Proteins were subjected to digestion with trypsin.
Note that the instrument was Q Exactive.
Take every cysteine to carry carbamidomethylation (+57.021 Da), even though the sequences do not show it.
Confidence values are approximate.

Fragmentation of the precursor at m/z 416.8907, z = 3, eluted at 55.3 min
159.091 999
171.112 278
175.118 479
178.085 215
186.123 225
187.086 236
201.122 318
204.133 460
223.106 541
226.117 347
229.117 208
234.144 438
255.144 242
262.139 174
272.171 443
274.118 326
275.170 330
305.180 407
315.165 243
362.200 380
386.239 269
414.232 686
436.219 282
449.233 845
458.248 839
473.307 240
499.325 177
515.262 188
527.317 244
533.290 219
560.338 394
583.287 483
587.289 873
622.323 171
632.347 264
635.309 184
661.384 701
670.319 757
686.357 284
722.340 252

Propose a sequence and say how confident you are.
{"KGEVISWSSAGK": "high"}

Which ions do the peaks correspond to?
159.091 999 immonium W
171.112 278 unassigned
175.118 479 unassigned
178.085 215 unassigned
186.123 225 b2
187.086 236 unassigned
201.122 318 unassigned
204.133 460 y2
223.106 541 unassigned
226.117 347 unassigned
229.117 208 unassigned
234.144 438 unassigned
255.144 242 unassigned
262.139 174 unassigned
272.171 443 unassigned
274.118 326 unassigned
275.170 330 y3
305.180 407 unassigned
315.165 243 b3
362.200 380 y4
386.239 269 a4
414.232 686 b4
436.219 282 unassigned
449.233 845 y5
458.248 839 unassigned
473.307 240 unassigned
499.325 177 a5
515.262 188 unassigned
527.317 244 b5
533.290 219 unassigned
560.338 394 unassigned
583.287 483 unassigned
587.289 873 unassigned
622.323 171 unassigned
632.347 264 unassigned
635.309 184 y6
661.384 701 unassigned
670.319 757 unassigned
686.357 284 unassigned
722.340 252 y7

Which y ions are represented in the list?
y2, y3, y4, y5, y6 and y7.

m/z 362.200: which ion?
Ion: y4. m/z: 362.200. Corresponds to the last 4 residues (SAGK), charge 1+.

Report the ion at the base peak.
The annotation at m/z 159.091 is immonium W, which stands for the immonium ion of tryptophan.

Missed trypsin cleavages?
Cleavage did not occur after K1; the total is 1.